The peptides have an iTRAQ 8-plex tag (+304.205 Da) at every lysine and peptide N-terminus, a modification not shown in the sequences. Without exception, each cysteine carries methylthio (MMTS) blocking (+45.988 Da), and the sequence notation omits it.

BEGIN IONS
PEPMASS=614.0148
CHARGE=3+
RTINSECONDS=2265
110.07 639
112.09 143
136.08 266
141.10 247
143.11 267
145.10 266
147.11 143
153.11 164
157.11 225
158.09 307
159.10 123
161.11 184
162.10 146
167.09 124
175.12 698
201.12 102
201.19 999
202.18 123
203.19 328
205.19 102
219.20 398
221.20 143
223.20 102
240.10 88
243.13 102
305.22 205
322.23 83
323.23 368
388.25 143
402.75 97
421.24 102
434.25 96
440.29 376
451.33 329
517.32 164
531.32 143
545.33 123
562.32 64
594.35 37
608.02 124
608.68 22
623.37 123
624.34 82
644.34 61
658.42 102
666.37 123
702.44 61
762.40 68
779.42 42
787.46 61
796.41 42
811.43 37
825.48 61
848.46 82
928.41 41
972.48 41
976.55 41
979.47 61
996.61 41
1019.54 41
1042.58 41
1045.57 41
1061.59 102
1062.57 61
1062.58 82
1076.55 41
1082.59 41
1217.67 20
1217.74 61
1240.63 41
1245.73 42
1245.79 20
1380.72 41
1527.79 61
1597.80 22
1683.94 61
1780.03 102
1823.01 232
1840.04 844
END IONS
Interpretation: TRLEQEIATYRR
Match confidence: probable
Other candidates: none in contention
Modified residues: only the fixed ones | Formula: C72[13C]7H134N25[15N]O24 | Calculated mass: 1839.0269 Da | Precursor mass error: -2.4 ppm | Matched intensity: 18% | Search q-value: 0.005 | Stretches of unproven order: T1-E4, Q5-E6, T9-R11
Fragment ions:
175.12,y1+
666.37,y5+
402.75,b4++
1061.59,b6+
1245.73,b8+
623.37,b8++
1019.54,y8-NH3+
545.33,b2-NH3+
658.42,b3-NH3+
787.46,b4-NH3+
1217.74,a8+
608.02,precursor-H2O+++
136.08,imm Y
305.22,tag ion

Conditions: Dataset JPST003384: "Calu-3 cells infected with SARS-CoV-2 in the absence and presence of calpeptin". The material is from Homo sapiens. The sample: strain: Calu-3; material: cells. The digestion used trypsin. Recorded on TripleTOF 5600.